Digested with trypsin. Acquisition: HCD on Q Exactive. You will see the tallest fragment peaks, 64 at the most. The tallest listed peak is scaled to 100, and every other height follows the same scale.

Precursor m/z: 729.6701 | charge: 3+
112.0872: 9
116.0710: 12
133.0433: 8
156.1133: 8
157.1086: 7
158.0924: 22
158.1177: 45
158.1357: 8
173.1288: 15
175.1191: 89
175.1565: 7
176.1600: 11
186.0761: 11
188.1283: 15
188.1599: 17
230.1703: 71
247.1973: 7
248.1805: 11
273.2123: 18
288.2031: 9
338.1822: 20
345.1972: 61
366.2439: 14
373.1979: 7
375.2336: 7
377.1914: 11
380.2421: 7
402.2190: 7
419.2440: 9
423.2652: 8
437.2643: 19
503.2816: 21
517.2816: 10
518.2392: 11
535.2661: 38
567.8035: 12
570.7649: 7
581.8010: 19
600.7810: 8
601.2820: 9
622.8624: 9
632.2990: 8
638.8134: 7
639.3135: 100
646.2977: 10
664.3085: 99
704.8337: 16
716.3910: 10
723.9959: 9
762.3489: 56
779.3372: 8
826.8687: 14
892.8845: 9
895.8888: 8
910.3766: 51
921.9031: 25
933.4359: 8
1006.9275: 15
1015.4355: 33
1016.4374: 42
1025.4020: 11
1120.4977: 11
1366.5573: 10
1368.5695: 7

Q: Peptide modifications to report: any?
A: Yes, it is modified: a TMT 6/10/11-plex tag on the N-terminus, a TMT 6/10/11-plex tag on K3, carbamidomethylation on C5 and carbamidomethylation on C11.

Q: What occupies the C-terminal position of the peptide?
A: R, arginine.

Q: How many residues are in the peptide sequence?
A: Length: 14 residues.

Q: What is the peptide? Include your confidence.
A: [TMT6plex]-DGK[TMT6plex]NC[Carbamidomethyl]EDMDEC[Carbamidomethyl]SIR
Match probability: 0.99

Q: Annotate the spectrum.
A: 175.1191 y1, 288.2031 y2, 375.2336 y3, 535.2661 y4, 664.3085 y5, 779.3372 y6, 910.3766 y7, 1025.4020 y8, 921.9031 y13^2, 345.1972 b1, 402.2190 b2, 380.2421 b3^2, 437.2643 b4^2, 517.2816 b5^2, 581.8010 b6^2, 639.3135 b7^2, 704.8337 b8^2, 762.3489 b9^2, 826.8687 b10^2, 157.1086 y1-H2O, 158.0924 y1-NH3, 518.2392 y4-NH3, 646.2977 y5-H2O, 723.9959 prec-NH3^3, 112.0872 imm(R-NH3), 133.0433 imm(C(cam)), 230.1703 whole tag

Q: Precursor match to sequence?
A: The expected m/z is 729.6675, making the error +3.5 ppm.

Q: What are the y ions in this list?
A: y1, y2, y3, y4, y5, y6, y7, y8 and y13.